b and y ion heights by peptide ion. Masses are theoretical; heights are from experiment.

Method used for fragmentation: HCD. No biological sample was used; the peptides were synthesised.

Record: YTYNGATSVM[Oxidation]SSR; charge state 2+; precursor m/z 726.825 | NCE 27
783.367:10000 (y7)
911.425:7300 (y9)
265.118:6602 (b2)
682.319:5698 (y6)
1025.468:3999 (y10)
854.404:3799 (y8)
496.218:2700 (y4)
1188.531:2500 (y11)
594.769:1801 (y11(2+))
349.183:1600 (y3)
175.119:800 (y1)
542.225:800 (b4)
262.151:500 (y2)
428.182:400 (b3)
513.238:400 (y10(2+))
670.283:400 (b6)
599.246:300 (b5)
645.293:200 (y12(2+))
1289.579:200 (y12)

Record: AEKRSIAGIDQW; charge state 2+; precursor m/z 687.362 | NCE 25
585.317:10000 (b11(2+))
1041.569:5698 (b10)
521.288:5601 (b10(2+))
926.542:4600 (b9)
587.322:3201 (y10(2+))
333.156:2900 (y2)
756.436:2500 (b7)
685.399:1700 (b6)
1169.627:1600 (b11)
448.183:1500 (y3)
205.097:1300 (y1)
463.775:900 (b9(2+))
485.283:800 (b4)
689.325:800 (y6)
618.288:700 (y5)
813.458:700 (b8)
201.087:400 (b2)
561.267:300 (y4)
572.315:300 (b5)
1045.542:300 (y9)
651.844:200 (y11(2+))
1173.637:200 (y10)

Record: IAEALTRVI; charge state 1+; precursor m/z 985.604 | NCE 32
672.440:10000 (y6)
872.520:9600 (y8)
755.441:6802 (b7)
385.208:4600 (b4)
854.509:2500 (b8)
314.171:2100 (b3)
498.292:2100 (b5)
185.128:1200 (b2)
488.319:800 (y4)
601.403:800 (y5)
387.271:600 (y3)
599.340:600 (b6)
801.483:500 (y7)

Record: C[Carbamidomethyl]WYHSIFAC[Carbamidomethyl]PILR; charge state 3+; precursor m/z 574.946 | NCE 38
498.340:10000 (y4)
729.408:3000 (y6)
175.119:2800 (y1)
658.370:2700 (y5)
876.476:2400 (y7)
734.271:1899 (b5)
401.287:1200 (y3)
249.674:1100 (y4(2+))
347.117:1100 (b2)
367.639:1100 (b5(2+))
288.203:1000 (y2)
324.123:1000 (b4(2+))
847.356:1000 (b6)
647.240:900 (b4)
994.424:700 (b7)
1076.592:700 (y9)
510.181:600 (b3)
989.560:400 (y8)
1065.461:300 (b8)
329.689:200 (y5(2+))
424.181:200 (b6(2+))

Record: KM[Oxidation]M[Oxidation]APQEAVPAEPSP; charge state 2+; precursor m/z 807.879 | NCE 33
300.155:10000 (y3)
1018.470:4099 (b9)
116.071:3701 (y1)
597.288:3701 (y6)
203.103:3401 (y2)
919.401:1400 (b8)
494.210:1200 (b4)
460.204:900 (b8(2+))
1315.602:900 (b12)
424.686:800 (b7(2+))
429.198:600 (y4)
848.364:500 (b7)
509.738:300 (b9(2+))
696.356:300 (y7)
719.321:300 (b6)
500.235:200 (y5)
558.265:200 (b10(2+))
1186.559:200 (b11)
591.263:100 (b5)

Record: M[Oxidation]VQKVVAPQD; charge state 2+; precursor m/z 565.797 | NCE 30
359.156:10000 (y3)
772.439:7300 (b7)
701.401:3201 (b6)
430.193:2200 (y4)
602.333:1600 (b5)
375.170:1400 (b3)
262.103:1300 (y2)
247.111:1100 (b2)
435.249:800 (b8(2+))
386.723:700 (b7(2+))
884.484:500 (y8)
503.265:400 (b4)
756.425:400 (y7)
351.204:300 (b6(2+))
134.045:100 (y1)